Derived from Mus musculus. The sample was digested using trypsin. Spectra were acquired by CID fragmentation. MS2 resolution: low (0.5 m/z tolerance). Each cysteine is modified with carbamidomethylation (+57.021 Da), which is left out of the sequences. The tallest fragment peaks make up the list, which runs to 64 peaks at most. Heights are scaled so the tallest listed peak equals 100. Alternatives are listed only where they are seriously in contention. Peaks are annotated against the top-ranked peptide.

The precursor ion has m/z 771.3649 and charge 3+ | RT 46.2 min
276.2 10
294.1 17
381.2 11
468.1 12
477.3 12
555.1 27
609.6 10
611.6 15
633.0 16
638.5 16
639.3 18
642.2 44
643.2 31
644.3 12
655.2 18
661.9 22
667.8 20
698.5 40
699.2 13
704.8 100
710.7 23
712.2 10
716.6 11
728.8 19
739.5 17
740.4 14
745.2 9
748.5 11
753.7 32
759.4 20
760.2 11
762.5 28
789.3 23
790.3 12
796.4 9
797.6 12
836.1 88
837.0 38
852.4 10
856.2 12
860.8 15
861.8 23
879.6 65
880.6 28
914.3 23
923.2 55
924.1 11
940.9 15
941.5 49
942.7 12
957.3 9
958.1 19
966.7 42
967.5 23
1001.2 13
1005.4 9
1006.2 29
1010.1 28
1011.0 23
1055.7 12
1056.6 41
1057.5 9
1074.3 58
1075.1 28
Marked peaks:
m/z 294.1: y2
m/z 381.2: y3
m/z 468.1: y4
m/z 555.1: y5
m/z 642.2: y6
m/z 789.3: y7
m/z 611.6: b11++
m/z 698.5: b13++
m/z 762.5: b14++
m/z 836.1: b15++
m/z 879.6: b16++
m/z 923.2: b17++
m/z 966.7: b18++
m/z 1010.1: b19++
m/z 1074.3: b20++
m/z 796.4: b7-NH3
m/z 790.3: y7 isotope
Peptide call: RLLEGEDAHLSSSQFSSSSQF
How sure: 99%
Chemical formula: C98H150N28O37
Calculated monoisotopic mass: 2311.0717 Da
Mass error: +0.5 ppm
Matched intensity: 38%
Backbone bonds with an ion: 9 of 20
Cleavage: one end was not made by the enzyme
Order not fixed by the main ion series: R1-S11